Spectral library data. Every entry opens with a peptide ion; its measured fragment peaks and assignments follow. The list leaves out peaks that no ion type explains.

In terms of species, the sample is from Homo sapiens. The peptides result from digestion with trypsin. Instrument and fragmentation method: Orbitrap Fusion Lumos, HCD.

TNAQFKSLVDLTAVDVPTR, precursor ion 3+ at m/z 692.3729
m/z=120.081 | ab=7209 | annotation=F immonium
m/z=175.119 | ab=4075 | annotation=y1
m/z=228.135 | ab=1431 | annotation=y4-NH3++
m/z=285.161 | ab=1694 | annotation=y5-H2O++
m/z=356.192 | ab=1433 | annotation=y3-NH3
m/z=373.222 | ab=4642 | annotation=y3
m/z=411.221 | ab=1592 | annotation=internal VDVP
m/z=415.216 | ab=1951 | annotation=internal SLVD
m/z=472.288 | ab=6467 | annotation=y4
m/z=587.312 | ab=3808 | annotation=y5
m/z=609.321 | ab=2484 | annotation=b11++
m/z=686.378 | ab=3730 | annotation=y6
m/z=757.420 | ab=7690 | annotation=y7
m/z=858.470 | ab=9999 | annotation=y8
m/z=971.546 | ab=2376 | annotation=y9
m/z=1086.577 | ab=8484 | annotation=y10
Est. probability: 99%